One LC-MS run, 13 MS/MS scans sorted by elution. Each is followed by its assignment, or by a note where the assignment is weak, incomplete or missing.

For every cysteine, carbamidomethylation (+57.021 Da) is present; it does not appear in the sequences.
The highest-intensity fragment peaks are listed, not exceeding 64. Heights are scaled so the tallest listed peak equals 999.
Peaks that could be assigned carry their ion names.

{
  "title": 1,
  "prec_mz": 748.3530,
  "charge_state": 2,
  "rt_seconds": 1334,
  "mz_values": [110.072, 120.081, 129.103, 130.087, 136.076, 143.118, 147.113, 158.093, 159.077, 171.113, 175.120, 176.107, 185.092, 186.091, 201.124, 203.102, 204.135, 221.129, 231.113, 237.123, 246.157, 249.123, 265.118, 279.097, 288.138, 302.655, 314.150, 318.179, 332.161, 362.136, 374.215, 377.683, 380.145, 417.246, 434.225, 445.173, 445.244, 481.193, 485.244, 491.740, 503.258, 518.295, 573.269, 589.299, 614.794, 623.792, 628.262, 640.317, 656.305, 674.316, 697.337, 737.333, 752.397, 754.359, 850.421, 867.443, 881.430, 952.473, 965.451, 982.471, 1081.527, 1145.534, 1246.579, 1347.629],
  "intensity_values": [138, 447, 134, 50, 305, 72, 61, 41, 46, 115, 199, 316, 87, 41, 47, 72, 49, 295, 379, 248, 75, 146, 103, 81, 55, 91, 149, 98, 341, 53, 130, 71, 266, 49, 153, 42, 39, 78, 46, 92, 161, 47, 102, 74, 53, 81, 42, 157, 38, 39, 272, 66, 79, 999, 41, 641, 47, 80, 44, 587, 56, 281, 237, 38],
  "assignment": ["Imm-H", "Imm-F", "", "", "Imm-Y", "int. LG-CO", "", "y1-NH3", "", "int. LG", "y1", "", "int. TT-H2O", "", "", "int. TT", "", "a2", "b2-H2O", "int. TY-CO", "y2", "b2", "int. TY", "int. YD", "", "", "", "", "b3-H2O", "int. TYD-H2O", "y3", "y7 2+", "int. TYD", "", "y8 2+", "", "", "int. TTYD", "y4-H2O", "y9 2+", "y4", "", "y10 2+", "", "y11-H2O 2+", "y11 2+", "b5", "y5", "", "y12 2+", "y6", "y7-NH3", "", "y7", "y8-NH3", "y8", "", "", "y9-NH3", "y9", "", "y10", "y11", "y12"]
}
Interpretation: FTTYDLGGHEQAR via the M+1 peak
Certainty: 0.99
Backbone bonds with an ion: 12 of 12
Protein's organism: Echinococcus multilocularis

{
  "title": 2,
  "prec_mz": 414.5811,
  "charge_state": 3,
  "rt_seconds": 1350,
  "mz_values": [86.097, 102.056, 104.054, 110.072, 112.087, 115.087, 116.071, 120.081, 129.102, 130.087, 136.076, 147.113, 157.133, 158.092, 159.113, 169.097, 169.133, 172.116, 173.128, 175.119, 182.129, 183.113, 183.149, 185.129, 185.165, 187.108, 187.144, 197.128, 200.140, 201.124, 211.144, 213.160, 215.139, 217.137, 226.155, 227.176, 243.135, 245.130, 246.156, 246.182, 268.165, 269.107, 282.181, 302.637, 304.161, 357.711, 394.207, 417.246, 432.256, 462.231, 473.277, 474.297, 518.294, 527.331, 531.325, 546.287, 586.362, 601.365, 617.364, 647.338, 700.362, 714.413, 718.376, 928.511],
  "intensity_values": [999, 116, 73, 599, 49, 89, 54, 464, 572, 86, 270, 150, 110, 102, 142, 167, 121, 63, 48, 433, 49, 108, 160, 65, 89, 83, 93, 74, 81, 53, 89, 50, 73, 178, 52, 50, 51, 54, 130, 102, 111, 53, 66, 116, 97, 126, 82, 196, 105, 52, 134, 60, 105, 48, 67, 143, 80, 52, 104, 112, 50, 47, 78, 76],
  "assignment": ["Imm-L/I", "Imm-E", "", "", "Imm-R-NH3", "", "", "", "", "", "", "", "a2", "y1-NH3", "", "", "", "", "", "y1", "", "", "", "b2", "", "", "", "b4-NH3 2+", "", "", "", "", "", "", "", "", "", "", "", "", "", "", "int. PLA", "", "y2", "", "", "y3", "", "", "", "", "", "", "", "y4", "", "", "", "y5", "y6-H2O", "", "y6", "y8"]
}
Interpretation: LAKPLATELER via the M+1 peak
Certainty: 0.99
Backbone bonds with an ion: 8 of 10
Protein's organism: Echinococcus multilocularis

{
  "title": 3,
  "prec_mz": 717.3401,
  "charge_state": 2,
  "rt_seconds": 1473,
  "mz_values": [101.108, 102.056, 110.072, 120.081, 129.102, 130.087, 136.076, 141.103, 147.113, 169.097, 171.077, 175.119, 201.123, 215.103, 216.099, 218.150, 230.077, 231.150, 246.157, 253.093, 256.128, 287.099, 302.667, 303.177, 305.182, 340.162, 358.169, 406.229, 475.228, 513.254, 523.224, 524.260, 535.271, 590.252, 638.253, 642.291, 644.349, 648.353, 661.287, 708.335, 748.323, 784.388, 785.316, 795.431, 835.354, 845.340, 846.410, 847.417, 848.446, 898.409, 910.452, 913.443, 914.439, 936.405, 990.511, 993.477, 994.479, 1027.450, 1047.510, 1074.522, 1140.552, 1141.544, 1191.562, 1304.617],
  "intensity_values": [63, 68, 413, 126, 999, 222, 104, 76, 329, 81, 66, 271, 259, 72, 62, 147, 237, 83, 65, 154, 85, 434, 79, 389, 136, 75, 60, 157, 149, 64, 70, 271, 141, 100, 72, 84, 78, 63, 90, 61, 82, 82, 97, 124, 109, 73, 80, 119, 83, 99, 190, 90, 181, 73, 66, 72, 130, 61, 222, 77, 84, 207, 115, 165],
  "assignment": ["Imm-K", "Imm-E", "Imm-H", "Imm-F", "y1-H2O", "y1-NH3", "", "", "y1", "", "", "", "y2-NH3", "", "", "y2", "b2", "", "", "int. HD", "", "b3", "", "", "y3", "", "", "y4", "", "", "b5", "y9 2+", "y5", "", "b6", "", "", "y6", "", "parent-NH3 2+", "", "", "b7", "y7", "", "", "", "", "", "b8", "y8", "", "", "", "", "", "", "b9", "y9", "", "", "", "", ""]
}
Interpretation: DNGVHDFIETSAK via the M+1 peak
Certainty: 0.99
Backbone bonds with an ion: 11 of 12
Protein's organism: Echinococcus multilocularis

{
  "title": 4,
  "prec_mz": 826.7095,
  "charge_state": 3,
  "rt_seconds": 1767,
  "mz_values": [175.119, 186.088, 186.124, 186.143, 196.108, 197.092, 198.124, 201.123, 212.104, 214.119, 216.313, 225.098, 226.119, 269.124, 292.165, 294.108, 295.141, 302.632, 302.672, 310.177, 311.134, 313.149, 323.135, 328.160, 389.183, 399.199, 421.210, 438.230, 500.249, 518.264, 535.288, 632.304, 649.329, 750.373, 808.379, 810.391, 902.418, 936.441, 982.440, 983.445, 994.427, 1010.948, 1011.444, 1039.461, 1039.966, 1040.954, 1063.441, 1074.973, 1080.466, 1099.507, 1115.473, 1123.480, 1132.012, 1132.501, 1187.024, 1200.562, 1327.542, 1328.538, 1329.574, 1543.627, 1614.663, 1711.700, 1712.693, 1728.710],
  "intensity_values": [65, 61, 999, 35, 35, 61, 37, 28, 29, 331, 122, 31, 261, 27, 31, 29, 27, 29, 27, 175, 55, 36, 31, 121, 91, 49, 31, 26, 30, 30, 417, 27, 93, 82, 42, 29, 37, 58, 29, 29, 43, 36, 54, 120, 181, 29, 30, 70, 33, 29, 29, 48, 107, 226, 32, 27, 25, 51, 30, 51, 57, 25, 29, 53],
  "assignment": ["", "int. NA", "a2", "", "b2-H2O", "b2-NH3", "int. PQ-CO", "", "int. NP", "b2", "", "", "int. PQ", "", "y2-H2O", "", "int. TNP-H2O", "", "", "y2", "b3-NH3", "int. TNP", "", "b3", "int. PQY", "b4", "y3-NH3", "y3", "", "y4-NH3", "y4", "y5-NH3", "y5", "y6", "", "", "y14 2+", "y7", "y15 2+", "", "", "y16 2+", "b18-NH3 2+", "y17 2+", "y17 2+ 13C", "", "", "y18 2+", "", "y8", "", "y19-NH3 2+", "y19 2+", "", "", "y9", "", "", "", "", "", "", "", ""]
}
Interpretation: NVNAGGCANFRDTYWTNPQYK via the M+2 peak
Certainty: 0.99
Backbone bonds with an ion: 14 of 20
Protein's organism: Echinococcus multilocularis

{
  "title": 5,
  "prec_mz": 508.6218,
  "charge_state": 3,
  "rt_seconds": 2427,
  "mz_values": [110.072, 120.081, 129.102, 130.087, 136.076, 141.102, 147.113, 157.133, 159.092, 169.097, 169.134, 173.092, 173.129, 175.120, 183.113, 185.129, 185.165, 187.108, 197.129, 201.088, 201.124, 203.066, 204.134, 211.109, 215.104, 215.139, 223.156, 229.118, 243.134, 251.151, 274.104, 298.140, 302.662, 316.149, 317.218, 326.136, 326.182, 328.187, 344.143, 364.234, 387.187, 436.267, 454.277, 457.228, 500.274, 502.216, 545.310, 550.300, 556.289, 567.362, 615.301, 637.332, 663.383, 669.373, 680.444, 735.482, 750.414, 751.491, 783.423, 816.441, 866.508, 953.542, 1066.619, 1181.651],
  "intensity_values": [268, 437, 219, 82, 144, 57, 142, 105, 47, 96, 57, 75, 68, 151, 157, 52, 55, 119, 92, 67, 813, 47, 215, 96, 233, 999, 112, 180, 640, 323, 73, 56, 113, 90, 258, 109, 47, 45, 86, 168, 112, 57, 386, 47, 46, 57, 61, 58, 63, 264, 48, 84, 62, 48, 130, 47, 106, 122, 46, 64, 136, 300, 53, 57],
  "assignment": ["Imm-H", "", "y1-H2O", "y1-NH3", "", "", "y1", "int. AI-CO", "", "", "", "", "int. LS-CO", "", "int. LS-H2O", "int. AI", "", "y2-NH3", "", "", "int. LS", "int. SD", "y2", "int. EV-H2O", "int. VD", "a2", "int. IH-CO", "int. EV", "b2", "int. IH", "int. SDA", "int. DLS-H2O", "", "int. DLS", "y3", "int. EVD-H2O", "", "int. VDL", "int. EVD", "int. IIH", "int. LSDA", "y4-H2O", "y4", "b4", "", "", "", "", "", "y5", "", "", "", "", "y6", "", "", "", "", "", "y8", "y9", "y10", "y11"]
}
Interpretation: LEVDLSDAIIHLGK via the M+1 peak
Certainty: 0.99
Backbone bonds with an ion: 11 of 13
Protein's organism: Echinococcus multilocularis

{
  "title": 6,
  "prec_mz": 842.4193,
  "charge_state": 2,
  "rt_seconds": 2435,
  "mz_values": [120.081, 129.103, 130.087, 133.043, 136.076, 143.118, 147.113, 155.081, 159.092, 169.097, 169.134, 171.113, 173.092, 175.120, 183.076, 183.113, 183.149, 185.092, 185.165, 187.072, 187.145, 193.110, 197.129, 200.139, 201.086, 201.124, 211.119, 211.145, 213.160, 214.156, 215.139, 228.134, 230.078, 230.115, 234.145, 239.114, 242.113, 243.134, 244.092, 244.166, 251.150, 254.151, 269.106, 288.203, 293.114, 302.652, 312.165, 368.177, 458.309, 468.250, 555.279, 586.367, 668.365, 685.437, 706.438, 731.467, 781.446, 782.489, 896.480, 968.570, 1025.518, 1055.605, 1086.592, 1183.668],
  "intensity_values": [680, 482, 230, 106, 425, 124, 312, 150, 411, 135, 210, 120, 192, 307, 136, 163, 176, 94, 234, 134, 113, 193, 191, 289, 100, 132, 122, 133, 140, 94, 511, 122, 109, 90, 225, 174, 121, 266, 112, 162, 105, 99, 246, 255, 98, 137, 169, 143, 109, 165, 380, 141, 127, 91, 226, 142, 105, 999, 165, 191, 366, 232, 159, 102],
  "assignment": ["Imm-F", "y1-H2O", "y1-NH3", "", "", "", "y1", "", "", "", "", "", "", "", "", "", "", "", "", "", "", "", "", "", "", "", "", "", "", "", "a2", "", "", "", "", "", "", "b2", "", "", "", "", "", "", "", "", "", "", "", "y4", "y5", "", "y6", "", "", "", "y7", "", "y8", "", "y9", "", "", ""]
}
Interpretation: LESDNVEDLISSSFK via the M+1 peak
Certainty: 0.85
Backbone bonds with an ion: 8 of 14
Protein's organism: Echinococcus multilocularis

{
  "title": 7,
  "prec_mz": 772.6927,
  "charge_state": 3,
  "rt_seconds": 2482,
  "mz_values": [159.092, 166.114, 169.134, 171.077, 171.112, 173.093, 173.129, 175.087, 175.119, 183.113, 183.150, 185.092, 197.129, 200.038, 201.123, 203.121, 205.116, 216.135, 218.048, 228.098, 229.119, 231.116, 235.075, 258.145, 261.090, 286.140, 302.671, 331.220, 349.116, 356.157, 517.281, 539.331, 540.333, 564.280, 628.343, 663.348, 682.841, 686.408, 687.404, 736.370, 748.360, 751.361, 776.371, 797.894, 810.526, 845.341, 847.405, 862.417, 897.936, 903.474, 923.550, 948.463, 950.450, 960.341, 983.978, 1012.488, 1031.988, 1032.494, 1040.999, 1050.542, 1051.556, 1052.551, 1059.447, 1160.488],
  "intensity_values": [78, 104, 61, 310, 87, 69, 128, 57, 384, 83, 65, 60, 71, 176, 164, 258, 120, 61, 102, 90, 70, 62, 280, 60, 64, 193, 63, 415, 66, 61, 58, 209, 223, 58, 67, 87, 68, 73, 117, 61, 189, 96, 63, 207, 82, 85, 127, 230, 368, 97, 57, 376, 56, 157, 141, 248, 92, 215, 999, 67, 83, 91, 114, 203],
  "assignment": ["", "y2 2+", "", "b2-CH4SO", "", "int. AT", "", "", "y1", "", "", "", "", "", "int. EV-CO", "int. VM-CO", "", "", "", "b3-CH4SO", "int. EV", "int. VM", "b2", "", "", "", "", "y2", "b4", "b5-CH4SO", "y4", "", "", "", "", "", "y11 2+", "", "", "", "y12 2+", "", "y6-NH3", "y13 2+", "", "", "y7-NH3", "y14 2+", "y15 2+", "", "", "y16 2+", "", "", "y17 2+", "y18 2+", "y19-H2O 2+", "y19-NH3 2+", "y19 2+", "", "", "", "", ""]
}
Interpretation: SM[Oxidation]GGATAEVMCNLLAFEADRR via the M+1 peak
Certainty: 0.99
Backbone bonds with an ion: 12 of 20
Protein's organism: Echinococcus multilocularis

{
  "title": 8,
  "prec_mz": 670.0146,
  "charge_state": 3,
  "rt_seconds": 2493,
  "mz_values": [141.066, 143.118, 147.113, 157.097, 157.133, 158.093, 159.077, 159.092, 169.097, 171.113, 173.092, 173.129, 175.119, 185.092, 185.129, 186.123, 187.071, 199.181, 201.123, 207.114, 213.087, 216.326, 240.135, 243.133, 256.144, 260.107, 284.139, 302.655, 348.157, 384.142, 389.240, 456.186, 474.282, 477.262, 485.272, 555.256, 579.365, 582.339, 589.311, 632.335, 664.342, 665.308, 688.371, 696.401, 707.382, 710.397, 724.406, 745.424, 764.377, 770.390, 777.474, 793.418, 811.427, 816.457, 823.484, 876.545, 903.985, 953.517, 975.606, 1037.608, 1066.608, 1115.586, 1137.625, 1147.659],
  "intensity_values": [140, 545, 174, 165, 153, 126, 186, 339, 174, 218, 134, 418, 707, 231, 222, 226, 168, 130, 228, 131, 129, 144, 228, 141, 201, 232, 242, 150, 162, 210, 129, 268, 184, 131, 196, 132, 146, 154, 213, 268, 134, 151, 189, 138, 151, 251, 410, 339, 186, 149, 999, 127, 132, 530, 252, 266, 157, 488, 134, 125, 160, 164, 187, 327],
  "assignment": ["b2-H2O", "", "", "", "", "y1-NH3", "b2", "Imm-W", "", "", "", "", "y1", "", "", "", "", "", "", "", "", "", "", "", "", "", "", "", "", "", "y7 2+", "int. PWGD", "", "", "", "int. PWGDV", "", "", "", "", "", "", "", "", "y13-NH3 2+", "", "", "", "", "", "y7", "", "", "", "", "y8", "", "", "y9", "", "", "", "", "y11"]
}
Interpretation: ASMQASPWGDVVPHLLAAR via the M+2 peak
Certainty: 0.80

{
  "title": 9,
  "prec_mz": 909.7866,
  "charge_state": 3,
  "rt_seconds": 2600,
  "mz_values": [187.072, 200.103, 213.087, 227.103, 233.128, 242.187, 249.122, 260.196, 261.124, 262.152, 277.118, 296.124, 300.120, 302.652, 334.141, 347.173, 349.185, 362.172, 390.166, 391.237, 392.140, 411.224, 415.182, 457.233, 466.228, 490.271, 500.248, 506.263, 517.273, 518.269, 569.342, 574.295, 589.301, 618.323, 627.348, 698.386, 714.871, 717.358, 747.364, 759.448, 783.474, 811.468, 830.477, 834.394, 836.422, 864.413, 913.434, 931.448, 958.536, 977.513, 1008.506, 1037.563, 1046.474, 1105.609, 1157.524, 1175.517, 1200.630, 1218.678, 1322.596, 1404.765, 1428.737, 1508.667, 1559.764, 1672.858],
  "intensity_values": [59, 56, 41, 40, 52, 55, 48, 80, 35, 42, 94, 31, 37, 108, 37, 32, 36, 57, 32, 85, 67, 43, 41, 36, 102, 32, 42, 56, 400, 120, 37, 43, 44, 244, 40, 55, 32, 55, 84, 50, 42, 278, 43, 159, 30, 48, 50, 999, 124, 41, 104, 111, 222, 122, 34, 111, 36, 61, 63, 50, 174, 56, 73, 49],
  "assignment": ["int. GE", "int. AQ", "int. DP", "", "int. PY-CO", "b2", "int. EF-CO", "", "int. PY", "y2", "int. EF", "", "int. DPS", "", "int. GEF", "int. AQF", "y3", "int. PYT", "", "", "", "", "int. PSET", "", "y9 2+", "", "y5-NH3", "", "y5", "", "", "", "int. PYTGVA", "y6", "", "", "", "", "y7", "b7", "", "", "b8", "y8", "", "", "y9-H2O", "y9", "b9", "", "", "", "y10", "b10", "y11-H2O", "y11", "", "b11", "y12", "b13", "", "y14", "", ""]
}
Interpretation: KLPYTGVAQFLGEFEDPSETPASSR via the M+1 peak
Certainty: 0.99
Backbone bonds with an ion: 16 of 24
Protein's organism: Echinococcus multilocularis

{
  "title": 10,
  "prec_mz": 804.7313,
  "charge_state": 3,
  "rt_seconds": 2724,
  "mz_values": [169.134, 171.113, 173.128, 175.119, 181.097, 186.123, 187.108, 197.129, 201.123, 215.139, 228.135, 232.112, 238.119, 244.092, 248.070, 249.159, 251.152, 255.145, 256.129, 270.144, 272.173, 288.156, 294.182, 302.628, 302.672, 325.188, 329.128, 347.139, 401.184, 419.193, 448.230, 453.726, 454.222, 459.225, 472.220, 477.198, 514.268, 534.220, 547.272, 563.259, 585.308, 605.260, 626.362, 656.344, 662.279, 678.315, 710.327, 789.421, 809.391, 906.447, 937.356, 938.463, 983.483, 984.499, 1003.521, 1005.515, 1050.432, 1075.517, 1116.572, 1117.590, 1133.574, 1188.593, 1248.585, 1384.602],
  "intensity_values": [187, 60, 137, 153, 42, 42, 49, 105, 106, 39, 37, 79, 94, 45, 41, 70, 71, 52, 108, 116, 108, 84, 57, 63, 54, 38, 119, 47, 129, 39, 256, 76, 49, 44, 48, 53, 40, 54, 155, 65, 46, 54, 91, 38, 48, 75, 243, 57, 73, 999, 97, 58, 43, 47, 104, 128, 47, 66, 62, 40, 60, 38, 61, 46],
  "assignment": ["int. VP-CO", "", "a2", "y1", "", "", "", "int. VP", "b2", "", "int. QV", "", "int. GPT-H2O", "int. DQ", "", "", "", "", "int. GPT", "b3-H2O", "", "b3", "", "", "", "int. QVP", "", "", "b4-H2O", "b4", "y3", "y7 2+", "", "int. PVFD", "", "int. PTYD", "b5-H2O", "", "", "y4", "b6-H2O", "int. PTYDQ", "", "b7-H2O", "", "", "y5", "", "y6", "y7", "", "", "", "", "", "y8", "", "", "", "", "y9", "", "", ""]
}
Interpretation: SLSMIAAAGPTYDQVPVFDWSR via the M+1 peak
Certainty: 0.99
Backbone bonds with an ion: 11 of 21
Protein's organism: Echinococcus multilocularis

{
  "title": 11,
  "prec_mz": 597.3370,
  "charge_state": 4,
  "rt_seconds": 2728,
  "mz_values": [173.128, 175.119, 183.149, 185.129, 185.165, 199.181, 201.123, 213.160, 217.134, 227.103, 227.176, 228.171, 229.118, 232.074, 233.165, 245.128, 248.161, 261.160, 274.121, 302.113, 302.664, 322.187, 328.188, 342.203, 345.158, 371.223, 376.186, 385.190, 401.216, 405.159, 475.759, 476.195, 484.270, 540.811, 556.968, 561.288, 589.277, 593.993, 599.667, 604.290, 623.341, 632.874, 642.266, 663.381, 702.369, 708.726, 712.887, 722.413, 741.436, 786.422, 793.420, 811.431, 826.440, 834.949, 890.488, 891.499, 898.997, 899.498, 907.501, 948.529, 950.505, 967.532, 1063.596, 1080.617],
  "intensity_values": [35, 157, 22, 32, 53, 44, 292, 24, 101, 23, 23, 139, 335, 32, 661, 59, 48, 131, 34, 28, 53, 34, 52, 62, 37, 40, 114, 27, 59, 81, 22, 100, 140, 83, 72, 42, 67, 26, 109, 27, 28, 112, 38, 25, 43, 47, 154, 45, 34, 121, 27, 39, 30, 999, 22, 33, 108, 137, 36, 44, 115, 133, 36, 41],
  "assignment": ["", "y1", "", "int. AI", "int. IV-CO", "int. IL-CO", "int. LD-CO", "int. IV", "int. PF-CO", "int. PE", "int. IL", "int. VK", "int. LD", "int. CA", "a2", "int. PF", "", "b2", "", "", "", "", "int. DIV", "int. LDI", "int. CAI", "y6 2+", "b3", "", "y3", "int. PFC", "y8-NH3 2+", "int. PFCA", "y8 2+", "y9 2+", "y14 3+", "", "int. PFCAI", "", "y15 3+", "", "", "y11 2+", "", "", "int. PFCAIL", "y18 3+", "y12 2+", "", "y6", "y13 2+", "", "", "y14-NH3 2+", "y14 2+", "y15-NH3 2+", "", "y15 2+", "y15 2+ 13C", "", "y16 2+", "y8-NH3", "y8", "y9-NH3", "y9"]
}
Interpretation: FLDIVKPFCAILPEIARPER via the M+2 peak
Certainty: 0.99
Backbone bonds with an ion: 13 of 19
Protein's organism: Echinococcus multilocularis

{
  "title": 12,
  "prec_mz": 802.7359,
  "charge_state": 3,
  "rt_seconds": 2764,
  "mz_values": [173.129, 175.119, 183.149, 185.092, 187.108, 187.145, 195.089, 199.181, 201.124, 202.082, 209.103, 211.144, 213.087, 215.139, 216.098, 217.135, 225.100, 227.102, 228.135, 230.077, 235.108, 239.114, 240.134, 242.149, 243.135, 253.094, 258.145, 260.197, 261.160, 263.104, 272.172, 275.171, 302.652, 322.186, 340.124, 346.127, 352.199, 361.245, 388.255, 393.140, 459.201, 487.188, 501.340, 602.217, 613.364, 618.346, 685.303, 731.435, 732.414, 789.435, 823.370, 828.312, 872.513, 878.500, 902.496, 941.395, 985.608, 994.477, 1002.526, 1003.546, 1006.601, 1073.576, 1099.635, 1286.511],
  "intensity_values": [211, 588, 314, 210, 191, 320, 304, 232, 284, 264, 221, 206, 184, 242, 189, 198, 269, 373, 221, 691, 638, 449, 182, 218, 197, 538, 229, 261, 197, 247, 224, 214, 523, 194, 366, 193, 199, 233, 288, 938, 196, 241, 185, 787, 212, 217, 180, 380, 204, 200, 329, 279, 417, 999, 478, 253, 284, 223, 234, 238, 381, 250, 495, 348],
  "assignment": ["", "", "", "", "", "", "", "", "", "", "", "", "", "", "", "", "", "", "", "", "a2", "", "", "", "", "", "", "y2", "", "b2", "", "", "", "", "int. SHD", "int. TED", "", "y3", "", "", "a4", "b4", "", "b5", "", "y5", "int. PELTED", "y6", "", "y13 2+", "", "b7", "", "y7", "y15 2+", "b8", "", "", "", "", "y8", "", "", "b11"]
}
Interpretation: DFSHDPELTEDLKFLQETLK via the M+1 peak
Certainty: 0.99
Backbone bonds with an ion: 12 of 19
Protein's organism: Echinococcus multilocularis

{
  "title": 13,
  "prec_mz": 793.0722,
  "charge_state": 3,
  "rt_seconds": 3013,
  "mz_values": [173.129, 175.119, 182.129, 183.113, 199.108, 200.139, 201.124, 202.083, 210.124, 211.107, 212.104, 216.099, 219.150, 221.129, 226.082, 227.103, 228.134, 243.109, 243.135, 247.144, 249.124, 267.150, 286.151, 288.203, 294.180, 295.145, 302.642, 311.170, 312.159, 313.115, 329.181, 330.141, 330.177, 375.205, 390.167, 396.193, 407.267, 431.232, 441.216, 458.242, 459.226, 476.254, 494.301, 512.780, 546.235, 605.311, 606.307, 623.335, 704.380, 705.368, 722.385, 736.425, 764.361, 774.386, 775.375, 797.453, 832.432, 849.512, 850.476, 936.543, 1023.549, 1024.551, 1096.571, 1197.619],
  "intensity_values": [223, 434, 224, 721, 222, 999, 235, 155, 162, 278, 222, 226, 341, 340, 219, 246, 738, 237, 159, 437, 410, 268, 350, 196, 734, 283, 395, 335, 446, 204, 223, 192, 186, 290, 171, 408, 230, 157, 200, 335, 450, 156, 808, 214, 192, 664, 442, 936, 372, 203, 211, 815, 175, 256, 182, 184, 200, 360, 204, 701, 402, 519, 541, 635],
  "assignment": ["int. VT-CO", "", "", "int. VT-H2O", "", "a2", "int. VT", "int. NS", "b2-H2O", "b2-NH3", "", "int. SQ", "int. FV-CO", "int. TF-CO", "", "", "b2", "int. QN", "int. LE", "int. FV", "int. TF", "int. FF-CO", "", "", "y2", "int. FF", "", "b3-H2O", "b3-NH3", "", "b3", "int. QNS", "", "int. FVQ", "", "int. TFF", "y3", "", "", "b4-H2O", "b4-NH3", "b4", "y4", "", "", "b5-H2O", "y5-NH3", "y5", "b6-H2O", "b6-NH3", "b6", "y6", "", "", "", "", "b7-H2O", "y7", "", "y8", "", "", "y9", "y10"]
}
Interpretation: QVTFFVQNSQTCSLLESLFK via the M+1 peak
Certainty: 0.98
Backbone bonds with an ion: 13 of 19
Protein's organism: Echinococcus multilocularis

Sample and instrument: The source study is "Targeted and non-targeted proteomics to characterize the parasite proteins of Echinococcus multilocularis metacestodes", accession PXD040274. The sample was prepared from Echinococcus multilocularis. The sample: material: metacestode vesicle tissue; method: nanoLC C18, Q Exactive, data-dependent label-free. Digestion enzyme: trypsin. Spectra were acquired by HCD fragmentation.